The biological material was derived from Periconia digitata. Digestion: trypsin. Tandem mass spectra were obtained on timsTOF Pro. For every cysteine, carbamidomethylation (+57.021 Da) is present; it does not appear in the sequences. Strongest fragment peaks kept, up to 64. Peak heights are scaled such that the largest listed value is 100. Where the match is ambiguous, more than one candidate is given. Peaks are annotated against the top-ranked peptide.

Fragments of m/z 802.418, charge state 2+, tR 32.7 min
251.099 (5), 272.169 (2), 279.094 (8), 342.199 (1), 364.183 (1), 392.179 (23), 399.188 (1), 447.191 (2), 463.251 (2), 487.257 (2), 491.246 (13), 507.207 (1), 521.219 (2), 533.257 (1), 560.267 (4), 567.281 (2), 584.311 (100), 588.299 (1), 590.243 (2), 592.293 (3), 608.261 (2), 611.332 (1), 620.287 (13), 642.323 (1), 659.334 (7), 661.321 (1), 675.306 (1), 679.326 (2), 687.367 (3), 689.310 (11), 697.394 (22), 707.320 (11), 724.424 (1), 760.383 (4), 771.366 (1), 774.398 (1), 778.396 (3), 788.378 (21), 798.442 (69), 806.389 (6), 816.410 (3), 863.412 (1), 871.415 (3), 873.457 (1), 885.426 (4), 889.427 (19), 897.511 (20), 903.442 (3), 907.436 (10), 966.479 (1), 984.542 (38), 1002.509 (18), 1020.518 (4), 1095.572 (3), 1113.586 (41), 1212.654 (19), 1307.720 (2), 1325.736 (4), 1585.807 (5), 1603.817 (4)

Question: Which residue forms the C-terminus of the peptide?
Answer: Arginine (R)

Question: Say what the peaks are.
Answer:
- y(2) +PR, 272.169
- y(4) +TN, 487.257
- y(5) +P, 584.311
- y(6) +I, 697.394
- y(7) +T, 798.442
- y(8) +V, 897.511
- y(9) +S, 984.542
- y(10) +E, 1113.586
- y(11) +V, 1212.654
- y(12) +L, 1325.736
- b(2) +DY, 279.094
- b(3) +L, 392.179
- b(4) +V, 491.246
- b(5) +E, 620.287
- b(6) +S, 707.320
- b(7) +V, 806.389
- b(8) +T, 907.436
- b(9) +I, 1020.518
- y(5)-17, 567.281
- y(10)-18, 1095.572
- y(12)-18, 1307.720
- b(6)-18, 689.310
- b(7)-18, 788.378
- b(8)-18, 889.427
- b(9)-18, 1002.509
- a(2), 251.099
- a(3), 364.183
- a(4), 463.251
- a(5), 592.293
- a(6), 679.326
- a(7), 778.396
- parent, 1603.817
- int. LVE, 342.199

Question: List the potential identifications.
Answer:
#1 DYLVESVTIPTNPR | 0.99

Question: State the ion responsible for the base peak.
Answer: m/z 584.311 = y(5); the last 5 residues (PTNPR), charge 1+.

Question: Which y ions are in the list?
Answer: y2, y4, y5, y6, y7, y8, y9, y10, y11 and y12.

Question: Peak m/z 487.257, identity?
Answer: m/z 487.257, ion y(4), the last 4 residues (TNPR), charge 1+.